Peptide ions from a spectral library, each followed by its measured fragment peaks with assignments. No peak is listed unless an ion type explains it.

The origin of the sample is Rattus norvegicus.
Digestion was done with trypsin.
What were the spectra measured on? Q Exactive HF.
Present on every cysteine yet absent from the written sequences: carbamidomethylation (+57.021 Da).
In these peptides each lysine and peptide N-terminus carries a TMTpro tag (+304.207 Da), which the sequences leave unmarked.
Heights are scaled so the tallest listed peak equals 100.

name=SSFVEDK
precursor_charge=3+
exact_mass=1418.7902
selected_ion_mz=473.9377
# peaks
1. (120.081 42%) "F immonium"
2. (201.123 4%) "int VE-CO"
3. (226.163 4%) "y1(2+)"
4. (227.066 5%) "int ED-H2O"
5. (229.118 3%) "int VE"
6. (245.076 1%) "int ED"
7. (305.214 13%) "intact tag"
8. (392.246 11%) "b1"
9. (451.285 6%) "a2"
10. (451.319 48%) "y1"
11. (461.268 16%) "b2-H2O"
12. (479.278 54%) "b2"
13. (566.346 48%) "y2"
14. (598.351 46%) "a3"
15. (608.336 16%) "b3-H2O"
16. (626.346 100%) "b3"
17. (677.381 17%) "y3-H2O"
18. (695.389 33%) "y3"
19. (697.420 8%) "a4"
20. (725.415 20%) "b4"
21. (794.457 3%) "y4"
22. (854.457 1%) "b5"
END
Conf.: 99%

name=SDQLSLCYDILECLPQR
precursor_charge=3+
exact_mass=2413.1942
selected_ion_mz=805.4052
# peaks
1. (136.076 33%) "Y immonium"
2. (175.119 22%) "y1"
3. (201.123 8%) "int LS"
4. (226.118 7%) "int PQ"
5. (243.134 5%) "int LE"
6. (274.122 9%) "int LC"
7. (279.097 6%) "int YD"
8. (296.106 13%) "int CY-CO"
9. (305.214 6%) "intact tag"
10. (324.102 8%) "int CY"
11. (383.204 27%) "y3-NH3"
12. (392.246 7%) "b1"
13. (400.230 64%) "y3"
14. (403.164 5%) "int LEC"
15. (439.128 45%) "int CYD"
16. (507.273 27%) "b2"
17. (513.314 18%) "y4"
18. (552.212 10%) "int LCYD"
19. (607.338 5%) "a3"
20. (635.332 81%) "b3"
21. (673.345 55%) "y5"
22. (720.422 14%) "a4"
23. (748.416 69%) "b4"
24. (784.376 6%) "y6-H2O"
25. (802.387 87%) "y6"
26. (807.453 8%) "a5"
27. (817.437 91%) "b5-H2O"
28. (835.448 86%) "b5"
29. (915.471 100%) "y7"
30. (920.538 8%) "a6"
31. (930.521 44%) "b6-H2O"
32. (948.532 60%) "b6"
33. (1028.556 41%) "y8"
34. (1080.569 5%) "a7"
35. (1108.564 22%) "b7"
36. (1143.584 52%) "y9"
37. (1306.646 41%) "y10"
38. (1386.653 34%) "b9"
39. (1466.677 29%) "y11"
40. (1579.760 6%) "y12"
END
Conf.: 99%

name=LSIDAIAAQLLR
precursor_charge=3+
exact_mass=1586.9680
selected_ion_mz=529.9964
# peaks
1. (115.087 4%) "int AA-CO"
2. (143.082 3%) "int AA"
3. (157.134 6%) "int AI-CO"
4. (158.092 3%) "y1-NH3"
5. (159.076 2%) "int DA-CO"
6. (175.119 17%) "y1"
7. (185.128 3%) "int AI"
8. (187.071 2%) "int DA"
9. (200.103 5%) "int AQ"
10. (227.175 2%) "int LL"
11. (229.118 4%) "int ID"
12. (242.150 1%) "int QL"
13. (271.140 7%) "int AAQ"
14. (271.176 5%) "y2-NH3"
15. (288.203 6%) "y2"
16. (300.156 1%) "int IDA"
17. (305.214 4%) "intact tag"
18. (313.187 4%) "int AQL"
19. (316.150 4%) "int SID"
20. (384.224 4%) "int IAAQ"
21. (384.260 3%) "y3-NH3"
22. (390.304 3%) "a1"
23. (401.287 8%) "y3"
24. (418.298 18%) "b1"
25. (477.335 2%) "a2"
26. (487.320 10%) "b2-H2O"
27. (505.330 35%) "b2"
28. (511.335 3%) "y4-H2O"
29. (512.318 4%) "y4-NH3"
30. (583.356 2%) "y5-NH3"
31. (590.419 3%) "a3"
32. (600.382 45%) "y5"
33. (618.414 14%) "b3"
34. (654.393 3%) "y6-NH3"
35. (671.420 100%) "y6"
36. (715.432 2%) "b4-H2O"
37. (733.441 100%) "b4"
38. (776.483 6%) "a5"
39. (784.504 19%) "y7"
40. (804.478 82%) "b5"
41. (855.541 9%) "y8"
42. (917.563 5%) "b6"
43. (970.568 8%) "y9"
END
Conf.: 99%

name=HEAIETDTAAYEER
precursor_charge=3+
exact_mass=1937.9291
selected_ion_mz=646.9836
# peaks
1. (110.071 4%) "H immonium"
2. (136.076 2%) "Y immonium"
3. (158.092 2%) "y1-NH3"
4. (175.119 9%) "y1"
5. (217.082 3%) "int TD"
6. (221.640 13%) "b1(2+)"
7. (243.134 2%) "int IE"
8. (287.135 2%) "y2-NH3"
9. (304.161 9%) "y2"
10. (305.214 3%) "intact tag"
11. (414.278 4%) "a1"
12. (433.204 3%) "y3"
13. (442.273 22%) "b1"
14. (543.321 10%) "a2"
15. (571.316 65%) "b2"
16. (579.241 2%) "y4-NH3"
17. (596.267 11%) "y4"
18. (614.358 9%) "a3"
19. (624.342 2%) "b3-H2O"
20. (642.353 100%) "b3"
21. (667.305 22%) "y5"
22. (727.442 13%) "a4"
23. (738.342 21%) "y6"
24. (755.437 18%) "b4"
25. (839.389 30%) "y7"
26. (856.484 2%) "a5"
27. (884.479 15%) "b5"
28. (936.406 2%) "y8-H2O"
29. (954.416 20%) "y8"
30. (967.516 4%) "b6-H2O"
31. (985.527 2%) "b6"
32. (1037.452 4%) "y9-H2O"
33. (1055.464 30%) "y9"
34. (1082.544 3%) "b7-H2O"
35. (1100.554 6%) "b7"
36. (1166.495 11%) "y10-H2O"
37. (1183.591 5%) "b8-H2O"
38. (1184.506 25%) "y10"
39. (1297.590 6%) "y11"
40. (1368.628 2%) "y12"
END
Conf.: 99%